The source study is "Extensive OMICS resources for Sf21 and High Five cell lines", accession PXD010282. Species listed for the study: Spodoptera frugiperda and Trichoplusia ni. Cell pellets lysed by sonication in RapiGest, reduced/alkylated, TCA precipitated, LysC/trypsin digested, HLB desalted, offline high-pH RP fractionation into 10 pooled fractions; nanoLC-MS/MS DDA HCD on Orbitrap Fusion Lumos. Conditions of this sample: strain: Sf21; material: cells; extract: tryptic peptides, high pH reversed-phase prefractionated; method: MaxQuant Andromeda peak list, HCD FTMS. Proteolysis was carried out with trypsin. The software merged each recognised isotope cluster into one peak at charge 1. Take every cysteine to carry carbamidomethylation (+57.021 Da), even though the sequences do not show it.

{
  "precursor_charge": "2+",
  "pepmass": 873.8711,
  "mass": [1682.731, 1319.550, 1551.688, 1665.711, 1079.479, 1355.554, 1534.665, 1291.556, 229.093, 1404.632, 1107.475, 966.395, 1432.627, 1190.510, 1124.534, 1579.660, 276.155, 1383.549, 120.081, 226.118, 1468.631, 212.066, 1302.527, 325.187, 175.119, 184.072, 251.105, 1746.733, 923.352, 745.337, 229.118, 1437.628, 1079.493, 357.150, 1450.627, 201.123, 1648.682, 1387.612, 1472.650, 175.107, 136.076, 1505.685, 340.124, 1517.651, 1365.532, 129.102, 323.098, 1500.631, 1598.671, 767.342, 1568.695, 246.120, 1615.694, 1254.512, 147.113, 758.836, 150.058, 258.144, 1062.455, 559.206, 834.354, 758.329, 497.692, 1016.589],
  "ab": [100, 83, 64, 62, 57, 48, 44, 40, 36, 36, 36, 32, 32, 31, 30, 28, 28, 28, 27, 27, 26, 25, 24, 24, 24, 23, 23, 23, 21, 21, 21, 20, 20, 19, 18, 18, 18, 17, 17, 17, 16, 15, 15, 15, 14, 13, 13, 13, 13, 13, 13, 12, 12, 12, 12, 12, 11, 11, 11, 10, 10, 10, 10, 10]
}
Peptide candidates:
#1 NNQSDIVNAIM[Oxidation]ELTM plus a calcium ion in place of two protons (+37.947 Da), site not determined [0.90]
Peaks accounted for: y1 150.058 | y2 251.105 | b2 229.093 | b3 357.150 | b8 923.352 | b10 1107.475 | b11 1254.512 | b12 1383.549 | y13-H2O 1500.631 | y14-CH4SO 1568.695 | b2-NH3 212.066 | b3-NH3 340.124 | b11-CH4SO 1190.510 | b12-CH4SO 1319.550 | b12-H2O 1365.532 | b13-CH4SO 1432.627 | b14-H2O 1579.660 | a10 1079.479 | a12 1355.554 | p 1746.733